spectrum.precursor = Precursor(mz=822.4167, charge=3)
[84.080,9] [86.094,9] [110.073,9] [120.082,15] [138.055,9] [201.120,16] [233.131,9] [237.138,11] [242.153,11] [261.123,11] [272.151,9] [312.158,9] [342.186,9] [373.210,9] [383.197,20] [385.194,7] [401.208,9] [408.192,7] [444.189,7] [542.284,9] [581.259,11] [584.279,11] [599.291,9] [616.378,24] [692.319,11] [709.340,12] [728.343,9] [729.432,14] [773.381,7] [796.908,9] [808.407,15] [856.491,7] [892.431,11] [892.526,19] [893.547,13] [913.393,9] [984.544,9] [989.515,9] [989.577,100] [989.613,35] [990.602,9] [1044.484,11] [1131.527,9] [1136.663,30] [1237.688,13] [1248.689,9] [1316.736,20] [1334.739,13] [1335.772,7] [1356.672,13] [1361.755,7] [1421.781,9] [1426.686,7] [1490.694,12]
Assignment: SLAESLDQAESPTFPYLNTLLR - fairly high, 90%
Mods: none
Chemical formula: C110H173N27O37
Calculated monoisotopic mass: 2464.2486 Da
Share of listed intensity explained: 49%
Protein: Exosome complex exonuclease RRP44 (DIS3, Q9Y2L1)
Protein's organism: Homo sapiens
Order taken from the database: S1-L2, A3-E4, L6-E10, Y16-L17, N18-R22
Labelled peaks: 86.094 -> L/I immonium; 120.082 -> F immonium; 201.120 -> b2; 261.123 -> int PY; 373.210 -> a4; 383.197 -> b4-H2O; 401.208 -> b4; 408.192 -> int FPY; 616.378 -> y5; 892.526 -> y7; 989.515 -> y17++; 989.577 -> y8; 1044.484 -> b10; 1131.527 -> b11; 1136.663 -> y9; 1237.688 -> y10; 1316.736 -> y11-H2O; 1334.739 -> y11; 1421.781 -> y12

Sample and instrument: The origin of the sample is Homo sapiens. Proteins were subjected to digestion with trypsin. MS instrument: TripleTOF 5600.